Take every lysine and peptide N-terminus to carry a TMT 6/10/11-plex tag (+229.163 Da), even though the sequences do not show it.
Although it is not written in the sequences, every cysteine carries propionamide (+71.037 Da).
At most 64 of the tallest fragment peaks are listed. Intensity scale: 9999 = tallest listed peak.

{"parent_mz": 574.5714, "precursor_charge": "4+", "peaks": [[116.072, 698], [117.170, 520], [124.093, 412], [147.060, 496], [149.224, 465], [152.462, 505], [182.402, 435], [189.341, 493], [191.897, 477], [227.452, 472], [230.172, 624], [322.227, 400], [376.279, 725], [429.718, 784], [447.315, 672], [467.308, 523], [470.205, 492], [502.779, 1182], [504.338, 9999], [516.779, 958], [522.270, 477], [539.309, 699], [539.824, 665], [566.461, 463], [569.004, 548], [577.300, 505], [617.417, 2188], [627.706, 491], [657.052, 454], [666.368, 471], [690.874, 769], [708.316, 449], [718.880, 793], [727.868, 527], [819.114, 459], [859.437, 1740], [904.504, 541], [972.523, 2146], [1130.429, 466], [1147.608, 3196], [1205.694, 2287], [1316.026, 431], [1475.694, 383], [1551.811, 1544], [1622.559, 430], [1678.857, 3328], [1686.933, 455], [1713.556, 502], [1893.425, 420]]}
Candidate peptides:
1. EIVHIQAGQCGNQIGAK (prob. 45%)
2. EIVHLQAGQCGNQIGAK (prob. 45%)
The sequence fits with Ile and with Leu.
Neutral mass: 2294.256 Da
Fragment matches (first sequence):
| m/z | ion |
|---|---|
| 230.172 | whole tag |
| 376.279 | y1 |
| 447.315 | y2 |
| 504.338 | y3 |
| 539.309 | b8^2 |
| 617.417 | y4 |
| 718.880 | b11^2 |
| 1205.694 | b9 |
| 1678.857 | b13 |

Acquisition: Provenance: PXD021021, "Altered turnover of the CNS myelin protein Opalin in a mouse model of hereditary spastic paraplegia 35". Sample source (organism): Mus musculus. Conditions of this sample: material: brain myelin; mixed conditions: wild type and FA2H knockout at 6, 13 and 17 months. The digestion used trypsin. Spectra from LTQ Orbitrap Velos. Fragments with a clear isotope pattern were recalculated as singly charged ions.